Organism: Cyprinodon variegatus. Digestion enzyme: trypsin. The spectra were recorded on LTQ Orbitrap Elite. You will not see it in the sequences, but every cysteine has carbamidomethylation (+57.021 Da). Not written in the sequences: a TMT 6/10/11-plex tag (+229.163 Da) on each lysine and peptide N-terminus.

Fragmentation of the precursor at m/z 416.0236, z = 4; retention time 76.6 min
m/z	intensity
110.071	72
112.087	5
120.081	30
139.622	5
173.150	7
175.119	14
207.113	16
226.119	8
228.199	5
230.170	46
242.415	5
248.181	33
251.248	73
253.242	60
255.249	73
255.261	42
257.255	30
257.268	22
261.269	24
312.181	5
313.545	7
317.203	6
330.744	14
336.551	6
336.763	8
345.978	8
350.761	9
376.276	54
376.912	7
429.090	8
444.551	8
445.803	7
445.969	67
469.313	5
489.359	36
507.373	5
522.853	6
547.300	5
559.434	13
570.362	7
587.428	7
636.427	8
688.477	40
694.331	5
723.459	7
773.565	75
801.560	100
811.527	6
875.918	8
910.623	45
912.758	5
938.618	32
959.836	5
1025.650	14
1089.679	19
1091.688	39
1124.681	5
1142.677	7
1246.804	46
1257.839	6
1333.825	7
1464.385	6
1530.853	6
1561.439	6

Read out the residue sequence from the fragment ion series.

The precursor ion (m/z 416.0236, charge 4+) has a neutral mass of 1660.065 Da.

y series from the C-terminal end, starting value H2O + H+ (19.018):
y1 376.276: +357.258 = K(+229.16)
y2 489.359: +113.083 = L/I
y3 636.427: +147.068 = F
y4 723.459: +87.032 = S
Subtract the last y ion from the whole peptide (MH+): 937.61 = a stretch that the mass alone does not identify

The b series is read from the N-terminus and starts from a proton (1.007):
b1 587.428: +586.421 = K(+229.16) with the terminal +229.16
b2 688.477: +101.049 = T
b3 801.560: +113.083 = L/I
b4 938.618: +137.058 = H
b5 1025.650: +87.032 = S
Whole peptide (MH+, less water) minus the last b ion: 617.41 = a stretch that the mass alone does not identify

Match: KTLHSFIK, calculated mass 1660.064 Da. These steps cannot tell L from I.

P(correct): 99%
Peak annotations: 801.560 -> b3, 773.565 -> a3, 110.071 -> imm. H, 376.276 -> y1, 230.170 -> whole tag, 910.623 -> a4, 688.477 -> b2, 489.359 -> y2, 938.618 -> b4, 120.081 -> imm. F, 1025.650 -> b5, 559.434 -> a1, 636.427 -> y3, 723.459 -> y4, 587.428 -> b1, 313.545 -> b4³⁺